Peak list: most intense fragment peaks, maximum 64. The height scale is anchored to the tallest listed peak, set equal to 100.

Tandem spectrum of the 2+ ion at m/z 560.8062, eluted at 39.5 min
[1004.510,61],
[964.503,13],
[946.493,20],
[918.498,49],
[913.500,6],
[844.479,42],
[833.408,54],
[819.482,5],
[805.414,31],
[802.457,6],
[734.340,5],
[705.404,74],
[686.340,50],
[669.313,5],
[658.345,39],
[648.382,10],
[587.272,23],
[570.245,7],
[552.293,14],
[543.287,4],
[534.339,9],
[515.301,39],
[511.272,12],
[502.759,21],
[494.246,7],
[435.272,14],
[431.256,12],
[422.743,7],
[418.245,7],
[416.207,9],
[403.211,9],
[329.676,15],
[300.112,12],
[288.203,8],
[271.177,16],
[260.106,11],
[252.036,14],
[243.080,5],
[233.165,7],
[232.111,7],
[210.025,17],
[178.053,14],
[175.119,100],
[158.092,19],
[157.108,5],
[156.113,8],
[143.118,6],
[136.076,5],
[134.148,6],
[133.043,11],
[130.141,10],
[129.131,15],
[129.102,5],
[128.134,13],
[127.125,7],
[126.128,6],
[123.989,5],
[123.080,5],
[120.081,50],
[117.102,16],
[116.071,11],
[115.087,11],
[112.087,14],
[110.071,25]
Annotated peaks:
m/z 175.119: y1
m/z 288.203: y2
m/z 435.272: y3
m/z 534.339: y4
m/z 648.382: y5
m/z 705.404: y6
m/z 431.256: y7++
m/z 511.272: y8++
m/z 260.106: b2
m/z 416.207: b3
m/z 587.272: b5
m/z 686.340: b6
m/z 833.408: b7
m/z 946.493: b8
m/z 157.108: y1-H2O
m/z 158.092: y1-NH3
m/z 271.177: y2-NH3
m/z 418.245: y3-NH3
m/z 844.479: y7-NH3
m/z 422.743: y7-NH3++
m/z 1004.510: y8-NH3
m/z 502.759: y8-NH3++
m/z 570.245: b5-NH3
m/z 669.313: b6-NH3
m/z 232.111: a2
m/z 658.345: a6
m/z 805.414: a7
m/z 918.498: a8
m/z 552.293: precursor-NH3++
m/z 112.087: R-NH3 immonium
m/z 120.081: F immonium
m/z 133.043: C(cam) immonium
Assignment: VC(cam)RGNVFLR (confidence 0.99)
Elemental formula: C48H81N17O12S
Calculated monoisotopic mass: 1119.5971 Da
Bonds covered: 8 of 8
Organism: Mus musculus
Neutral mass: 1119.598 Da
Order taken from the database: none

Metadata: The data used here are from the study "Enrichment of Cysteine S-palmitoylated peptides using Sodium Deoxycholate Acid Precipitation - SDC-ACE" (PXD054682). The study covers Acyrthosiphon pisum and Mus musculus. Enzyme: trypsin. Fragmentation technique: HCD.